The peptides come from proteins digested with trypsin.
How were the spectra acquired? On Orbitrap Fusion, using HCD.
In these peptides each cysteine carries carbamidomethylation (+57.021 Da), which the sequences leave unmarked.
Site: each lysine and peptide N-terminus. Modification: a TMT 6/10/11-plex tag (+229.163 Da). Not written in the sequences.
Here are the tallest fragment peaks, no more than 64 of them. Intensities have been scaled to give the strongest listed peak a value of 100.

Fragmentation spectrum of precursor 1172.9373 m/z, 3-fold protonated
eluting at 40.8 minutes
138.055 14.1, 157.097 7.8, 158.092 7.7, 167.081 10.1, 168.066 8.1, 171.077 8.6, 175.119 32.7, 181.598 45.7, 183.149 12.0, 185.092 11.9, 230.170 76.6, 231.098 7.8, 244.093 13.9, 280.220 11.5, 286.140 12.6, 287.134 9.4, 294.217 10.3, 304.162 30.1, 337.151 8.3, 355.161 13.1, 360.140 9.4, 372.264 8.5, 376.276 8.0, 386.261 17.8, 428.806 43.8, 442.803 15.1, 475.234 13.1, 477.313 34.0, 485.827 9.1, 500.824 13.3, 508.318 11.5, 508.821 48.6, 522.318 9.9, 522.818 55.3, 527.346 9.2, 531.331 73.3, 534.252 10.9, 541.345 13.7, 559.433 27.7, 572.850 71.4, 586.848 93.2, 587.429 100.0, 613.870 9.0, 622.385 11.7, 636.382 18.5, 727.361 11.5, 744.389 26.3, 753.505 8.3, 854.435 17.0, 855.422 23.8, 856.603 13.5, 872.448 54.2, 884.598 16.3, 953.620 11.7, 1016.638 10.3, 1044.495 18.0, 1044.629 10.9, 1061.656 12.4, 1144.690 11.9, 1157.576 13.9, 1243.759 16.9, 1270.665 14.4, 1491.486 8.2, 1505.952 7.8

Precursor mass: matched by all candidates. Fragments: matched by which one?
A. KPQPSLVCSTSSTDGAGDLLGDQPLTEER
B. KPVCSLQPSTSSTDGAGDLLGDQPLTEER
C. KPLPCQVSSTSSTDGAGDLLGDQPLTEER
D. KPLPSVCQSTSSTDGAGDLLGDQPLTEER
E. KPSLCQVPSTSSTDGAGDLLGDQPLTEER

The answer is E, KPSLCQVPSTSSTDGAGDLLGDQPLTEER.

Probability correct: 0.99
Peak annotations: b1 (587.429), b6²⁺ (586.848), whole tag (230.170), b5²⁺ (522.818), y7 (872.448), y1 (175.119), y2 (304.162), a1 (559.433), y6 (744.389), y7-NH3 (855.422), b7²⁺ (636.382), y9 (1044.495), b3²⁺ (386.261), y7-H2O (854.435), b4 (884.598), b4²⁺ (442.803), y11 (1270.665), int. DQ (244.093), y10 (1157.576), a4 (856.603), int. PST (286.140), int. PS (185.092), y6-NH3 (727.361), b5 (1044.629), y4 (534.252), b1²⁺ (294.217), a5 (1016.638), int. PS-H2O (167.081), int. TEE (360.140), y2-NH3 (287.134), b3-H2O (753.505), int. PS-CO (157.097), int. TE (231.098), y1-NH3 (158.092)